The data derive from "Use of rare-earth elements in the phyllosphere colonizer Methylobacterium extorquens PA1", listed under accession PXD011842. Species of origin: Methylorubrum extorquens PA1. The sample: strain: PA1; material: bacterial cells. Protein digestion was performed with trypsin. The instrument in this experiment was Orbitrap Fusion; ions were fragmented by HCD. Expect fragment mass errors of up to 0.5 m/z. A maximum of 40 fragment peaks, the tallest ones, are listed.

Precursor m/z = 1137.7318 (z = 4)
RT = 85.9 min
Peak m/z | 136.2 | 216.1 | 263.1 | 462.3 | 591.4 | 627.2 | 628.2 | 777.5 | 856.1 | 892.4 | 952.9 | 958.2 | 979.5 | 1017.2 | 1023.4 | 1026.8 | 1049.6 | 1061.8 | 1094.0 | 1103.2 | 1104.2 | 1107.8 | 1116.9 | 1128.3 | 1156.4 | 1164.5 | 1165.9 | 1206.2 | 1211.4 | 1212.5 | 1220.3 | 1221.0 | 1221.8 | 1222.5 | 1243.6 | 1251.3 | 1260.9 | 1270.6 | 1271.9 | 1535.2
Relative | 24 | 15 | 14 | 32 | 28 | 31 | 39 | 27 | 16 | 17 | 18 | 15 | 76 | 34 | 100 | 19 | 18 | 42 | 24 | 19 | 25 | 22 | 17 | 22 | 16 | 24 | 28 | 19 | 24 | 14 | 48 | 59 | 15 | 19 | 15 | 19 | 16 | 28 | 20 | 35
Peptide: C[Carbamidomethyl]MDC[Carbamidomethyl]GIPFC[Carbamidomethyl]HGPTGC[Carbamidomethyl]PVHNQIPDWNDLVYQSDWEEASR (confidence 60%); alternatively none of these (confidence 40%)
Peak labels: 136.2 imm. Y | 462.3 y4 | 591.4 y5 | 777.5 y6 | 892.4 y7 | 979.5 y8 | 1220.3 b21 2+ | 1270.6 y10